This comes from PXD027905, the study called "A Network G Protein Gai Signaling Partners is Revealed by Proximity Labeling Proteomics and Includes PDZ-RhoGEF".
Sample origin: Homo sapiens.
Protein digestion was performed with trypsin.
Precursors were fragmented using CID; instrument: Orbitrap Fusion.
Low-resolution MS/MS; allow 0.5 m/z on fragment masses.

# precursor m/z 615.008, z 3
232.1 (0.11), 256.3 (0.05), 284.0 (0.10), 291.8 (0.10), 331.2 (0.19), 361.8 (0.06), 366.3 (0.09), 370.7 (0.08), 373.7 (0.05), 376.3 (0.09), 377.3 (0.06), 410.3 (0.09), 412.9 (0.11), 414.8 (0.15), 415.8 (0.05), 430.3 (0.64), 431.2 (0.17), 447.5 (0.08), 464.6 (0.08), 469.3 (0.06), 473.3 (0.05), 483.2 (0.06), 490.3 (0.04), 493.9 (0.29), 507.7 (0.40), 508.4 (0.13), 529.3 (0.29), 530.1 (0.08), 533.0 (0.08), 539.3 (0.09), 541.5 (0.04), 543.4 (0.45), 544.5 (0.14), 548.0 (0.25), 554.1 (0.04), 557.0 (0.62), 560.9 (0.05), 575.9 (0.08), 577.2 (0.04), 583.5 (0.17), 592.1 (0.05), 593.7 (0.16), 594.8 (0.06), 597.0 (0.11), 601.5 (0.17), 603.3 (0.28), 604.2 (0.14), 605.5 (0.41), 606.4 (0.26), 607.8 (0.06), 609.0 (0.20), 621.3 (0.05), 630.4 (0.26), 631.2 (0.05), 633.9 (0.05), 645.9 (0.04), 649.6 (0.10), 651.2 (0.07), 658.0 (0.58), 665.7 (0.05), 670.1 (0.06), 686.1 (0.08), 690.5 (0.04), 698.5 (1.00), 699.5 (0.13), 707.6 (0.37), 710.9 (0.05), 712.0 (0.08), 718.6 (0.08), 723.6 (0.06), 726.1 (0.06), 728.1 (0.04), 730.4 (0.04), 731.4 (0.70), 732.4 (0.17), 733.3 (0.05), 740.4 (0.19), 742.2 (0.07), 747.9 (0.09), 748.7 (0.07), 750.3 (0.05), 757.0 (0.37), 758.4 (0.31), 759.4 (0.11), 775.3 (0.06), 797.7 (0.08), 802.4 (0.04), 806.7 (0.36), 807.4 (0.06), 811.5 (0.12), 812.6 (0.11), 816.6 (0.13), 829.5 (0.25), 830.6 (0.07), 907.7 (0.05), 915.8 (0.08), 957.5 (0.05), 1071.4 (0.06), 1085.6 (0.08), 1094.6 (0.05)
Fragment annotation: 698.5: b10-H2O(2+) | 731.4: b4 | 430.3: y4 | 557.0: y10(2+) | 658.0: b9(2+) | 543.4: b7(2+) | 757.0: b11(2+) | 707.6: b10(2+) | 806.7: b12(2+) | 758.4: y7 | 529.3: y5 | 603.3: b3 | 630.4: y6 | 548.0: y10-H2O(2+) | 829.5: y8 | 609.0: precursor-H2O(3+) | 740.4: y7-H2O | 331.2: y3 | 732.4: b4 isotope | 431.2: y4 isotope | 604.2: b3 isotope | 508.4: y9(2+) | 811.5: y8-H2O or b5-NH3 | 759.4: y7 isotope | 232.1: y2 | 747.9: b11-H2O(2+) | 1085.6: b7 | 830.6: y8 isotope
Proposed peptide: [+229.1629]-EIMQPWAQTVVVGR [secure, 99%]
Calculated monoisotopic mass: 1842.0025 Da
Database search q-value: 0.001
Organism: Homo sapiens
Precursor neutral mass: 1842.002 Da
Peptide ends: one end was not made by the enzyme